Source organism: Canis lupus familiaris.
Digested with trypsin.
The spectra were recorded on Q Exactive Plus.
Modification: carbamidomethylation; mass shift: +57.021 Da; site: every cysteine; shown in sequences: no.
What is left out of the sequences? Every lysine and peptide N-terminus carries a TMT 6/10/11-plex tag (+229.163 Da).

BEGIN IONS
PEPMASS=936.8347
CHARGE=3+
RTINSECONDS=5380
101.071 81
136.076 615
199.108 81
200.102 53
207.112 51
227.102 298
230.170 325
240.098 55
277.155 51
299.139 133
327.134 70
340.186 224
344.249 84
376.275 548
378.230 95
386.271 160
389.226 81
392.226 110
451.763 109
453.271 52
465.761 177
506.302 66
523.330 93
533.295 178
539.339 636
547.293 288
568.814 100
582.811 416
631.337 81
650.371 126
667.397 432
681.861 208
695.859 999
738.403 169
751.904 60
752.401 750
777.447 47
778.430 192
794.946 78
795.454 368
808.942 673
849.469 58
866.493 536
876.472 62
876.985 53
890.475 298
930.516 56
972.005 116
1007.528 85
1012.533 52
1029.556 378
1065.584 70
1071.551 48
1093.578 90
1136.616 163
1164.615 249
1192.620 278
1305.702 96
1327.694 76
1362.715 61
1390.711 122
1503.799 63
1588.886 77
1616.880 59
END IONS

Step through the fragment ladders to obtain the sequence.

Charge 3+ and m/z 936.8347 put the neutral mass of the precursor at 2807.482 Da.

y ions in order from the C-terminus, measured from water plus a proton (19.018):
y1 376.275: +357.257 = K(+229.16)
y2 539.339: +163.064 = Y
y3 667.397: +128.058 = Q
y4 795.454: +128.057 = Q
y5 866.493: +71.039 = A
y6 1029.556: +163.063 = Y
y7 1192.620: +163.064 = Y
y8 1305.702: +113.082 = L/I
Mass difference, last y ion to MH+: 1502.79 = a stretch that the mass alone does not identify

b ions read from the N-terminal end; the starting point is a proton (1.007):
b1 386.271: +385.264 = R with the terminal +229.16
b2 523.330: +137.059 = H
b? 930.516: +407.186 = a stretch that the mass alone does not identify
b? 1093.578: +163.062 = Y
b? 1164.615: +71.037 = A
b? 1390.711: +226.096 = tentatively E + P, order unknown
b? 1503.799: +113.088 = L/I
b? 1616.880: +113.081 = L/I

These steps get as far as RH<gap 407.186>YA<gap 226.096>LLYYAQQYK, leaving the gaps open. Any L could be I.

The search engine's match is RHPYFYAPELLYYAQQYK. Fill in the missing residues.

Gap 407.186 -> PYF (407.185)
Gap 226.096 -> PE (226.095)
The whole peptide comes to 2807.484 Da, against 2807.482 measured.

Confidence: firm, 99%
Ions assigned: 376.28 = y1+, 539.34 = y2+, 667.40 = y3+, 795.45 = y4+, 866.49 = y5+, 1029.56 = y6+, 1192.62 = y7+, 1305.70 = y8+, 386.27 = b1+, 523.33 = b2+, 392.23 = b4++, 930.52 = b5+, 465.76 = b5++, 1093.58 = b6+, 547.29 = b6++, 1164.62 = b7+, 582.81 = b7++, 631.34 = b8++, 1390.71 = b9+, 695.86 = b9++, 1503.80 = b10+, 752.40 = b10++, 1616.88 = b11+, 808.94 = b11++, 890.48 = b12++, 972.01 = b13++, 1007.53 = b14++, 1071.55 = b15++, 650.37 = y3-NH3+, 777.45 = y4-H2O+, 778.43 = y4-NH3+, 849.47 = y5-NH3+, 1012.53 = y6-NH3+, 506.30 = b2-NH3+, 1065.58 = a6+, 1136.62 = a7+, 1362.72 = a9+, 1588.89 = a11+, 199.11 = PE-CO internal, 200.10 = AQ internal, 227.10 = PE internal, 277.16 = LY internal, 299.14 = YY-CO internal, 327.13 = YY internal, 340.19 = PEL internal, 453.27 = PELL internal, 101.07 = imm(Q), 136.08 = imm(Y), 230.17 = tag ion